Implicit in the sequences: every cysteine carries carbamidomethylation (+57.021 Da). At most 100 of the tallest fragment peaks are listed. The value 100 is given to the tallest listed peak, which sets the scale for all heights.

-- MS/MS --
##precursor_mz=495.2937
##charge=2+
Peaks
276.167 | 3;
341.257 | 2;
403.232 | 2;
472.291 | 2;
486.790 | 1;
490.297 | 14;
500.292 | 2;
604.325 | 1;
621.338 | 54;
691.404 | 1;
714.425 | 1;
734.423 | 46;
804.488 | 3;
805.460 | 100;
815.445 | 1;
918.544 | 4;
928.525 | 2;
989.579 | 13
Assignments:
805.460  y6
621.338  y4
734.423  y5
490.297  y3
989.579  prec
918.544  y7
276.167  y2
500.292  b5
403.232  y6++
472.291  y3-H2O
714.425  b6
Suggested sequence: ALALMK(hib)TR (prob. 90%)
Calculated monoisotopic mass: 988.5739 Da; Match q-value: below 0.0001; Precursor neutral mass: 988.573 Da; Residues whose order the peaks leave open: T7-R8

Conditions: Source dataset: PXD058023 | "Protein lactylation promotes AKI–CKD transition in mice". The sample was prepared from Mus musculus. Sample details: material: kidney. The enzyme used for digestion was trypsin. Instrument | timsTOF Pro. These are deconvoluted peaks, so an ion of higher charge, the precursor included, can appear at its 1+ m/z.